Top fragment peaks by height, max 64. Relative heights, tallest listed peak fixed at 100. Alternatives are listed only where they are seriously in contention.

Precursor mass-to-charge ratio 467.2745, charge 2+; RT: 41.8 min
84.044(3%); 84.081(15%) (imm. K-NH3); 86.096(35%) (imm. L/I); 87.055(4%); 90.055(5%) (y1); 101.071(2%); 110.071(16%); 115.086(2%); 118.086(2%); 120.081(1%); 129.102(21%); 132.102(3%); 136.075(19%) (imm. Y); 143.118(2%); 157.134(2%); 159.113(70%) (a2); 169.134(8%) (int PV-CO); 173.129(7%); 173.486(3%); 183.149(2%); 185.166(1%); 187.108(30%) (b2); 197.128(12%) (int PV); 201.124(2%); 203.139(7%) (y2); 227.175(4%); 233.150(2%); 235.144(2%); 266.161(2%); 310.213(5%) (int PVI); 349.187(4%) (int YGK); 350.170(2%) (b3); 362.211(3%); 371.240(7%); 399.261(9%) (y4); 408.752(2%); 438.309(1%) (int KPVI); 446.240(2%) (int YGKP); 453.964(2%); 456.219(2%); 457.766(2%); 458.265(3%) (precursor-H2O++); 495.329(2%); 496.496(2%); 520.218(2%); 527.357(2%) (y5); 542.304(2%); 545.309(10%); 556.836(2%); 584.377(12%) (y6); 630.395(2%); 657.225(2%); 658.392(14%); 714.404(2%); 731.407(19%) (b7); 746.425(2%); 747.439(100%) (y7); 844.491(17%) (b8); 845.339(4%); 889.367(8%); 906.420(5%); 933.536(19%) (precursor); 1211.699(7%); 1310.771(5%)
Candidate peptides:
1) SVYGKPVIA (prob. 99%)
Mods: none
Formula: C44H72N10O12
Calculated mass: 932.5331 Da
Precursor mass error: +1.4 ppm
Matched intensity: 70%
Backbone bonds with an ion: 6 of 8
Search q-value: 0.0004
Protein: Apoptosis-stimulating of p53 protein 2 (TP53BP2, Q13625)
Taxon: Homo sapiens

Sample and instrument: Sample: Homo sapiens. Measurement was carried out with no protease digestion. Instrument used: Orbitrap Fusion.